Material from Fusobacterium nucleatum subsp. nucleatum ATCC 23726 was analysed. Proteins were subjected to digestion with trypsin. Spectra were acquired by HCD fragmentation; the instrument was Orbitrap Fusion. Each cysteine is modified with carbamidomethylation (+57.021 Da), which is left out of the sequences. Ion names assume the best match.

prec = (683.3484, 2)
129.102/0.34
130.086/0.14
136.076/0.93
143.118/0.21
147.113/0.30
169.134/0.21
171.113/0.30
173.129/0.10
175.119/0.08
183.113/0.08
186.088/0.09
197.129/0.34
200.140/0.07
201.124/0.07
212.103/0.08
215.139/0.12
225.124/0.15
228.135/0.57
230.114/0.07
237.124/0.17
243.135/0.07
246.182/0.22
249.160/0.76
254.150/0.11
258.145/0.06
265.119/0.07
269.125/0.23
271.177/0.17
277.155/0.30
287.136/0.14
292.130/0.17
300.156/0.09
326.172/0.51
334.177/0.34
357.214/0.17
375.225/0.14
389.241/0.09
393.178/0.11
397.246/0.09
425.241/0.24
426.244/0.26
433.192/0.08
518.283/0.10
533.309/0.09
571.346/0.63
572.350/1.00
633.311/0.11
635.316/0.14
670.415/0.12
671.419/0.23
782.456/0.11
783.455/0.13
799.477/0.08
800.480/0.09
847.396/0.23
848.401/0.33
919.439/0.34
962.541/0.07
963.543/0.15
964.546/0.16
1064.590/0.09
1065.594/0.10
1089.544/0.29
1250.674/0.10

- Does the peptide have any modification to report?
  None.

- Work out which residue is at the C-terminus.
  Lysine, K.

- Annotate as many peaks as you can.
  {"imm. Y": 136.076, "a2": 249.160, "y8": 919.439, "y1-H2O": 129.102, "b3": 334.177, "y1": 147.113, "b2": 277.155, "y10": 1089.544, "internal ASQ-H2O": 269.125, "internal ASQ": 287.136, "y1-NH3": 130.086, "y5": 633.311, "y4": 518.283, "y3": 389.241, "y2-H2O": 258.145}

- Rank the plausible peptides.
  YLGIASQDELEK, 0.99